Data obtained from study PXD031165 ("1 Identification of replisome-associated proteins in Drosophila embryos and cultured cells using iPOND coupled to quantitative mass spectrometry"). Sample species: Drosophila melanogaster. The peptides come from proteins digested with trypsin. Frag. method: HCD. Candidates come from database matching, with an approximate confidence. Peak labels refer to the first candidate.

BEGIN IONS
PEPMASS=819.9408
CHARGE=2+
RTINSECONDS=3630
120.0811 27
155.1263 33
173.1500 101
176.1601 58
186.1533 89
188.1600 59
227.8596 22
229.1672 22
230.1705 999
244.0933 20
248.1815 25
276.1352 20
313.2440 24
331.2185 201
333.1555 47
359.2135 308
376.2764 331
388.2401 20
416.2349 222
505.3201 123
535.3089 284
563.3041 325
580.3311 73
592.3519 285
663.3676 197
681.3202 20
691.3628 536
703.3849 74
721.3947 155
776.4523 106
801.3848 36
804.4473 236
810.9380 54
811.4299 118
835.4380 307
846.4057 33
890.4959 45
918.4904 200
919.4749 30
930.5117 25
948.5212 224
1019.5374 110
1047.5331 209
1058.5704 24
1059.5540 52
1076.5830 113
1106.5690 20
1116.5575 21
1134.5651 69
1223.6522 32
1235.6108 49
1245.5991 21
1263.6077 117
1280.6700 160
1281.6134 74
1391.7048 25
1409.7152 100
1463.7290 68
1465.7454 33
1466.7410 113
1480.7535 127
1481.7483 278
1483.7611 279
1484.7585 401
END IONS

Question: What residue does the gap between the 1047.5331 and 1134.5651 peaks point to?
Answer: Subtraction gives 87.0320, which matches the residue mass of serine (S) (87.0320).

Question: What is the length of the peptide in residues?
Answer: Number of residues: 10.

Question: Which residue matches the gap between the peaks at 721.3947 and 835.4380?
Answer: The spacing of 114.0433 matches asparagine (N), whose residue mass is 114.0429.

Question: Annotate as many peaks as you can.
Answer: y1 (376.2764) | y2 (505.3201) | y3 (592.3519) | y4 (721.3947) | y5 (835.4380) | y6 (948.5212) | y7 (1076.5830) | y8 (1223.6522) | y9 (1280.6700) | b1 (359.2135) | b2 (416.2349) | b3 (563.3041) | b4 (691.3628) | b5 (804.4473) | b6 (918.4904) | b7 (1047.5331) | b8 (1134.5651) | b9 (1263.6077) | y4-H2O (703.3849) | y6-H2O (930.5117) | y7-H2O (1058.5704) | y7-NH3 (1059.5540) | b8-H2O (1116.5575) | b9-H2O (1245.5991) | a1 (331.2185) | a2 (388.2401) | a3 (535.3089) | a4 (663.3676) | a5 (776.4523) | a6 (890.4959) | a7 (1019.5374) | a8 (1106.5690) | a9 (1235.6108) | precursor-H2O 2+ (810.9380) | precursor-NH3 2+ (811.4299) | internal NE (244.0933) | internal FQ (276.1352) | internal GFQ (333.1555) | imm(F) (120.0811) | cleaved tag (230.1705)

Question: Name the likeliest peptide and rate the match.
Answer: (+229.16)-EGFQLNESEK(+229.16) (secure)

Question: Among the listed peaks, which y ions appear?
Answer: y1, y2, y3, y4, y5, y6, y7, y8 and y9.

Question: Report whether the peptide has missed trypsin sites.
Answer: No site was missed.